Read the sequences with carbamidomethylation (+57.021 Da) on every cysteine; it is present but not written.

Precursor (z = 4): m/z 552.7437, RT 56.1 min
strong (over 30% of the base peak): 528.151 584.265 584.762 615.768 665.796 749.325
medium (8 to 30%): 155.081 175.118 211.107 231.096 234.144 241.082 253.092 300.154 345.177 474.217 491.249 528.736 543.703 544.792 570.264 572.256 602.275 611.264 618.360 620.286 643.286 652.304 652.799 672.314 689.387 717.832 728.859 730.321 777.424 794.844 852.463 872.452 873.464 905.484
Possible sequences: {"HDCDLLREQYEEEQESK": 0.99}
Chemical formula: C90H138N26O37S | Calculated mass: 2206.9437 Da | Mass error: +0.9 ppm | Explained intensity: 51% | Backbone bonds with an ion: 8 of 16 | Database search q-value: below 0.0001 | From protein: Myosin-2 (Myh2, G3UW82) | Location: 1345-1361 | Observed mass: 2206.946 Da
Fragment annotation: 234.144 (y2) | 253.092 (b2) | 345.177 (y3-H2O) | 474.217 (y4-NH3) | 491.249 (y4) | 528.151 (b4) | 584.265 (b9++) | 584.762 (b9++ M+1) | 602.275 (y5-H2O) | 620.286 (y5) | 665.796 (b10++) | 730.321 (b11++) | 749.325 (y6) | 794.844 (b12++)

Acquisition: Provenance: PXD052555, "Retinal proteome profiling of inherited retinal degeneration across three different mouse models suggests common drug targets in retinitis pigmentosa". The sample is from Mus musculus. Recorded for this sample: material: retina; genotype: Pde6b rd10 homozygous; health: retinitis pigmentosa model; time: postnatal day 38; setting: dark rearing to postnatal day 28, then cyclic light rearing for 9 days; sex: female. Peptides were generated by digestion with trypsin. The mass spectrometer used was Q Exactive, with HCD as the fragmentation method.